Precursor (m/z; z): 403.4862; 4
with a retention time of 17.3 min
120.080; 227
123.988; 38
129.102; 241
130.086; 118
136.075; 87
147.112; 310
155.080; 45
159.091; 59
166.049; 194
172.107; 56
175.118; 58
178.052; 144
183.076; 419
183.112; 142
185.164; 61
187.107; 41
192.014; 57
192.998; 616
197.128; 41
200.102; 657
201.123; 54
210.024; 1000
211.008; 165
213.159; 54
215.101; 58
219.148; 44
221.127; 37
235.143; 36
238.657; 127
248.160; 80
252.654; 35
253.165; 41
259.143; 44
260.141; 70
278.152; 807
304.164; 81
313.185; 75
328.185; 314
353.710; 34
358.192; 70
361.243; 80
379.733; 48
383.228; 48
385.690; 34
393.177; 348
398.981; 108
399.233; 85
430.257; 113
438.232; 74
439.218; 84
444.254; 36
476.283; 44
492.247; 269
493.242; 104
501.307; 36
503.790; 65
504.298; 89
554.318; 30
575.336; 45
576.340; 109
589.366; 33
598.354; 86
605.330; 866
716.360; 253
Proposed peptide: IRPHTFTGLSGLRR, highly likely, 90%
Modifications: none | Elemental formula: C71H119N25O18 | Monoisotopic mass: 1609.9165 Da | Bonds covered: 6 of 13 | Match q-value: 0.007 | Source protein: Insulin-like growth factor-binding protein complex acid labile subunit (IGFALS, P35858) | Organism: Homo sapiens | Measured neutral mass: 1609.916 Da
Fragment annotation: F immonium (120.080), y1 (175.118), b4²⁺ (252.654), b2-NH3 (253.165), b8³⁺ (304.164), y7²⁺ (379.733), parent-H2O⁴⁺ (398.981), parent-NH3⁴⁺ (399.233), y8²⁺ (430.257), y9²⁺ (503.790), b4 (504.298), y10²⁺ (554.318)
Likely co-fragmented peptide: AQLVDMK/2 at m/z 402.72, with y1 (147.112), b2 (200.102), y2 (278.152), b3 (313.185), y3 (393.177), y4 (492.247), y5 (605.330)

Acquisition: The sample was taken from Homo sapiens. Sample details: material: serum; clinical group: HLA-conferred type 1 diabetes risk; time: time of delivery. The proteins were cleaved with trypsin. The instrument in this experiment was Q Exactive HF; ions were fragmented by HCD.